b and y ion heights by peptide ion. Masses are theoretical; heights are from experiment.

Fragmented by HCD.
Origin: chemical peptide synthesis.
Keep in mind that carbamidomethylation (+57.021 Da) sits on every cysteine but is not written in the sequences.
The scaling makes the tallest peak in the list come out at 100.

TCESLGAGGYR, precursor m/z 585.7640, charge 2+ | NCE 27
175.119 3 y1+
262.086 62 b2+
338.182 1 y2+
391.128 19 b3+
395.204 4 y3+
452.225 22 y4+
455.225 1 y9++
478.160 12 b4+
523.262 14 y5+
535.240 16 y10++
580.284 100 y6+
591.244 4 b5+
648.266 1 b6+
693.368 30 y7+
719.303 2 b7+
776.324 1 b8+
780.400 64 y8+
909.442 99 y9+
996.409 1 b10+
1069.473 3 y10+

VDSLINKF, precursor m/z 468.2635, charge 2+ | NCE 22
166.086 97 y1+
215.103 66 b2+
294.181 8 y2+
302.135 20 b3+
361.216 4 y6++
385.724 5 b7++
408.224 20 y3+
415.219 11 b4+
418.729 4 y7++
521.308 46 y4+
528.303 8 b5+
634.392 16 y5+
721.424 100 y6+
770.441 27 b7+
836.451 55 y7+

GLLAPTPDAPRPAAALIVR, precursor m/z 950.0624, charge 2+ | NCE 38
171.113 19 b2+
175.119 45 y1+
274.187 3 y2+
284.197 46 b3+
532.340 5 y10++
567.859 100 y11++
673.899 5 y13++
772.949 10 y15++
808.468 4 y16++
810.520 18 y8+

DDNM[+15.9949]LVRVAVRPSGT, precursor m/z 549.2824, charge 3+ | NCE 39
120.066 14 y1+
177.087 5 y2+
231.061 29 b2+
264.119 2 y3+
345.104 18 b3+
361.172 29 y4+
430.700 3 b7++
471.778 81 y9++
492.139 13 b4+
517.273 16 y5+
521.312 100 y10++
577.854 96 y11++
616.341 42 y6+
651.372 21 y12++
687.378 50 y7+
691.864 3 b12++
708.393 21 y13++
765.906 2 y14++
786.447 35 y8+
860.393 2 b7+

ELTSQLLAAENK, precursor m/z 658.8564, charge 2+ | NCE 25
147.113 15 y1+
243.134 52 b2+
261.156 35 y2+
344.182 13 b3+
390.198 27 y3+
443.753 6 y8++
461.235 57 y4+
487.269 4 y9++
532.273 100 y5+
537.793 29 y10++
559.272 13 b5+
594.335 11 y11++
645.357 83 y6+
672.356 16 b6+
758.441 67 y7+
785.440 8 b7+
856.477 4 b8+
886.499 27 y8+
973.531 46 y9+
1074.579 65 y10+